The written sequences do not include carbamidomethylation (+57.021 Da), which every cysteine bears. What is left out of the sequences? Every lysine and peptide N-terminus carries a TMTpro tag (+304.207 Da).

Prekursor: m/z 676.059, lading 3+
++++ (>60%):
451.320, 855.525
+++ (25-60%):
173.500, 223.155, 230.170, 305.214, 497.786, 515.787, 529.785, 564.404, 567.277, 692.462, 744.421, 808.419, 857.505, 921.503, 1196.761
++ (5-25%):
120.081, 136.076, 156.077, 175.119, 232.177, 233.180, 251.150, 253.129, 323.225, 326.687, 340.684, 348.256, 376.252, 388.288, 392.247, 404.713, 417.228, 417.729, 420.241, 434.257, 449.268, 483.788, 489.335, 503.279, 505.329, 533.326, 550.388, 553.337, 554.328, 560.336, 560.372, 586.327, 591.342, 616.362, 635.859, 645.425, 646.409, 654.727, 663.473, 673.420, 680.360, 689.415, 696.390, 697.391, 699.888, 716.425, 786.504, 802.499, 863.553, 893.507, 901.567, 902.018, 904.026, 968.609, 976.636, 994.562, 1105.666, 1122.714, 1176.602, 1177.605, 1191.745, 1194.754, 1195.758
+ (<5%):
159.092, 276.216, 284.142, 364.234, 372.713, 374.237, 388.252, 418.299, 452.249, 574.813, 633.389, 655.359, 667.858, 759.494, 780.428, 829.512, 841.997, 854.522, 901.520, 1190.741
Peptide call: M(ox)DLQLHIYQLK (0.99)
Elemental formula: C80[13C]14H154N18[15N]4O24S
Calculated monoisotopic mass: 2025.1578 Da
Matched intensity: 46%
Cleavages seen: 10 of 10
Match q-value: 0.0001
Protein match: Calcium-dependent secretion activator 1 (Cadps, Q62717)
Location: 1213-1223
Organism: Rattus norvegicus
Measured neutral mass: 2025.155 Da
Order not shown by the fragments: none
Peak annotations: imm(Y) (136.076); whole tag (305.214); int(LHI) (364.234); y1 (451.320); b1 (452.249); b2-CH4SO (503.279); b6 2+ (529.785); y6 2+ (553.337); y2 (564.404); b2 (567.277); b7 2+ (586.327); b3-CH4SO (616.362); prec-CH4SO 3+ (654.727); b8 2+ (667.858); b3 (680.360); y3 (692.462); b4-CH4SO (744.421); a4 (780.428); b4 (808.419); y4 (855.525); b5-CH4SO (857.505); a5 (893.507); b5 (921.503); y5 (968.609); b6-CH4SO (994.562); y6 (1105.666)

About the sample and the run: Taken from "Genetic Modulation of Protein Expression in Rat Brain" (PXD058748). Taxon: Rattus norvegicus. Recorded for this sample: material: whole brain. The peptides result from digestion with trypsin. MS instrument: Orbitrap Fusion | fragmentation: HCD.